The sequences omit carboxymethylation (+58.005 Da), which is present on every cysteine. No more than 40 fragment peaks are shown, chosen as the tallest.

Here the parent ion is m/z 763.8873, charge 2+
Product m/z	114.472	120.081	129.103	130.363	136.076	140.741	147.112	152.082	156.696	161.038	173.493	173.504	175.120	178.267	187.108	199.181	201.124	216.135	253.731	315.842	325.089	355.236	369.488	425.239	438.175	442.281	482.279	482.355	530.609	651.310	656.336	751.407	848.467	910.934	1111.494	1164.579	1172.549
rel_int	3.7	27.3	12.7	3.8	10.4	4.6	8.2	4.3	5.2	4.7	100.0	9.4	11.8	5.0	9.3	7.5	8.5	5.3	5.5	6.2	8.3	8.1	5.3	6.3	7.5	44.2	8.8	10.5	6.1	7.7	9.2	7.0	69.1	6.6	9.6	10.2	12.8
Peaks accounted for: 175.12 (y1 +R); 442.28 (y4 +PAV); 848.47 (y8); 1172.55 (y10 +CY); 355.24 (b3 +LLQ); 199.18 (a2); 136.08 (immonium Y)
Interpretation: LLQCYPPPDPAVR [0.90]
Mods: only the fixed ones
Molecular formula: C69H107N17O20S
Mass error: +0.1 ppm
Explained intensity: 33%
Bond coverage: 4 of 12
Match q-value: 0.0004
Source protein: AP-2 complex subunit alpha-2 (AP2A2, O94973)
Residues: 264-276
Organism: Homo sapiens
Residues the ladder does not order: L1-Q3, C4-Y5, P6-D9, P10-V12

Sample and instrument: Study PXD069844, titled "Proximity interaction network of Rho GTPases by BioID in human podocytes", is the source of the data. The sample analysed here came from Homo sapiens. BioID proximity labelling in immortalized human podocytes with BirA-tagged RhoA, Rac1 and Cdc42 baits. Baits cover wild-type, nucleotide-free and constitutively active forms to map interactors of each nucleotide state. Sample details: material: immortalized podocytes, streptavidin pulldown; treatment: BioID bait Cdc42; genotype: wild type. Peptides were generated by digestion with trypsin. What were the spectra measured on? Orbitrap Fusion.